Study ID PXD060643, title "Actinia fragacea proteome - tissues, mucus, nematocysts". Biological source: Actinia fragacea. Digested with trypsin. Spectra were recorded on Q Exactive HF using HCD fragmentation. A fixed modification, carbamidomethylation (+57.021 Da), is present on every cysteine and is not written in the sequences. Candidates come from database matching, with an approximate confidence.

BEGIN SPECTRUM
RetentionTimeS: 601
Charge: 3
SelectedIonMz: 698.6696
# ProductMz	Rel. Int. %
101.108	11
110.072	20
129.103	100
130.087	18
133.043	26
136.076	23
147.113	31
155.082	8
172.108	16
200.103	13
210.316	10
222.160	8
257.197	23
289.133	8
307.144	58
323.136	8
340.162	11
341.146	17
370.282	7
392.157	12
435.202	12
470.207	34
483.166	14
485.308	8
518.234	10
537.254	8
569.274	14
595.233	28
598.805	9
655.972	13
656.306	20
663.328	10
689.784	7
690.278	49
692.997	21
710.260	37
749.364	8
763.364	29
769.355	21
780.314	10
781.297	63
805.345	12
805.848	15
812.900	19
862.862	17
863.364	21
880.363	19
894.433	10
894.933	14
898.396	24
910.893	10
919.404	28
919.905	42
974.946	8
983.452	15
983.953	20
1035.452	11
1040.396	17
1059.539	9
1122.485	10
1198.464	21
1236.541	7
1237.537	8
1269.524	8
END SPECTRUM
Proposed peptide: KKLDSTNANSHEGE[+14.0157]VYCK
Match confidence: 0.85
Alternatives: anything else [0.15]
Mods: methylation on E14
Precursor mass error: +1.1 ppm
Share of listed intensity explained: 67%
Backbone bonds with an ion: 13 of 17
Protein match: Cysteine and glycine-rich protein 1-like (LOC116306377, A0A6P8IYN5)
Residues: 181-198
Measured neutral mass: 2092.987 Da
Stretches of unproven order: S5-A8, G13-E14
Annotated peaks: 101.108: a1, 110.072: imm(H), 129.103: b2++, 130.087: y1-NH3, 133.043: imm(C(cam)), 136.076: imm(Y), 147.113: y1, 257.197: b2, 289.133: y2-H2O, 307.144: y2, 370.282: b3, 470.207: y3, 485.308: b4, 518.234: y8++, 569.274: y4, 598.805: b11++, 655.972: y17+++, 656.306: y17+++ isotope, 663.328: b12++, 692.997: parent-NH3+++, 763.364: b14++, 769.355: y6, 805.345: y14++, 805.848: y14++ isotope, 812.900: b15++, 862.862: y15++, 863.364: y15++ isotope, 894.433: b16++, 894.933: b16++ isotope, 898.396: y7, 910.893: y16-NH3++, 919.404: y16++, 919.905: y16++ isotope, 974.946: y17-NH3++, 983.452: y17++, 983.953: y17++ isotope, 1035.452: y8, 1059.539: b10, 1122.485: y9, 1236.541: y10, 1237.537: y10 isotope